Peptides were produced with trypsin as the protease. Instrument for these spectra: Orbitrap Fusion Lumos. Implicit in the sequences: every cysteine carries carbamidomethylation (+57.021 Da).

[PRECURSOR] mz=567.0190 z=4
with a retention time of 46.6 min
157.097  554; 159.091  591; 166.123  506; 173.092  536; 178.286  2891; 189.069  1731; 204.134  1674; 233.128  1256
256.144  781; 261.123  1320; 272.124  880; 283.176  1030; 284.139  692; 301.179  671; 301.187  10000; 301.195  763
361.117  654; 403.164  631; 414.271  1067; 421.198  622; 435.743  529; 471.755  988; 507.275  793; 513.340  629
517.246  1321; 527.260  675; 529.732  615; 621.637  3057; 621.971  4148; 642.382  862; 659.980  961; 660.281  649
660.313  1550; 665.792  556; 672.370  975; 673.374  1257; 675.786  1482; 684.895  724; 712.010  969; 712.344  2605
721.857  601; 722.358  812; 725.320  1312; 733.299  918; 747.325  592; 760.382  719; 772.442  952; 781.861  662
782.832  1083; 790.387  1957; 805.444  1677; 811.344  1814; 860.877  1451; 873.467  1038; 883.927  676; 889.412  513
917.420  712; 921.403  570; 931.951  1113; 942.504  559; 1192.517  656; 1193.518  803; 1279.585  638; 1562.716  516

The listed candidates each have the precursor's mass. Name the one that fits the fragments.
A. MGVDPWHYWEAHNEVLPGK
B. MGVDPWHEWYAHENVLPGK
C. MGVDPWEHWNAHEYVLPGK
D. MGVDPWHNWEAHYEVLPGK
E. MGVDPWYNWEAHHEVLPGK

Candidate D.

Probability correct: 99%
Assignments: 301.187 -> y3, 621.971 -> y15+++ isotope, 621.637 -> y15+++, 790.387 -> y13++, 189.069 -> b2, 805.444 -> y7, 204.134 -> y2, 660.313 -> y16+++ isotope, 931.951 -> y15++, 414.271 -> y4, 283.176 -> y3-H2O, 471.755 -> y8++, 712.010 -> y18+++, 659.980 -> y16+++, 272.124 -> int. GVD, 642.382 -> y6, 722.358 -> y12++ isotope, 507.275 -> y9++, 256.144 -> int. PW-CO, 284.139 -> int. PW, 527.260 -> y13+++, 403.164 -> b4, 513.340 -> y5, 421.198 -> int. PWH, 721.857 -> y12++, 159.091 -> W immonium, 942.504 -> y8, 157.097 -> int. GV